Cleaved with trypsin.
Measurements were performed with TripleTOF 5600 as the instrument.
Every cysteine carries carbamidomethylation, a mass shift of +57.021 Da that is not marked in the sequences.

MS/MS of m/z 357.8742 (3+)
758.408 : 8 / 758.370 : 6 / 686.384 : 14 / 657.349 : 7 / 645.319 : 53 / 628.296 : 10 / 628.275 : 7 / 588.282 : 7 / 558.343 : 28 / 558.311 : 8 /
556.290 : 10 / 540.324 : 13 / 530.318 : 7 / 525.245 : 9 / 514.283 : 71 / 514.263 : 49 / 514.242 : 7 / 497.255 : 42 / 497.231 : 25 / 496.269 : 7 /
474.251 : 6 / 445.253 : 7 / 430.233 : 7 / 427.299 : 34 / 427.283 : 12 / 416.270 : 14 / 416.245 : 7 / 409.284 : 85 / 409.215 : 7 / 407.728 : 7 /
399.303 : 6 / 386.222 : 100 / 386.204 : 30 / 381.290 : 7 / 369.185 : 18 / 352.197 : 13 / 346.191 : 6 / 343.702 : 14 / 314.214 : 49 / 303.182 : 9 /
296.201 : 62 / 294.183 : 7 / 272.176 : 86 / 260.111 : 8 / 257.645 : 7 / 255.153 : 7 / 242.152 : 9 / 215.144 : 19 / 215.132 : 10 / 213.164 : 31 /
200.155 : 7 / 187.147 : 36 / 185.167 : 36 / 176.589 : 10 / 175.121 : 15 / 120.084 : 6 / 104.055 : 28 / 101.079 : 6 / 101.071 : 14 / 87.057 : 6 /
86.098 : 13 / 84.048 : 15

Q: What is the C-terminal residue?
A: Arginine (R).

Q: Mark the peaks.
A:
- imm. L/I, 86.098
- imm. N, 87.057
- imm. M, 104.055
- y1, 175.121
- a2, 185.167
- internal IT-CO, 187.147
- b2, 213.164
- internal IT, 215.144
- y2-NH3, 255.153
- y4 2+, 257.645
- internal MQ, 260.111
- y2, 272.176
- b3-H2O, 296.201
- b3, 314.214
- parent-NH3 3+, 352.197
- y3-NH3, 369.185
- y3, 386.222
- a4, 399.303
- b4-H2O, 409.284
- b4, 427.299
- y7 2+, 430.233
- y4-H2O, 496.269
- y4-NH3, 497.255
- y4, 514.283
- b5-H2O, 540.324
- b5, 558.343
- y5-NH3, 628.296
- y5, 645.319
- y6, 758.408

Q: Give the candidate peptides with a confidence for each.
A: VITIMQNPR
Chance of being right: 0.99

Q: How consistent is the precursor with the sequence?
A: Theory gives m/z 357.8708; the error is then +9.4 ppm.

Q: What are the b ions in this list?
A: b2, b3, b4 and b5.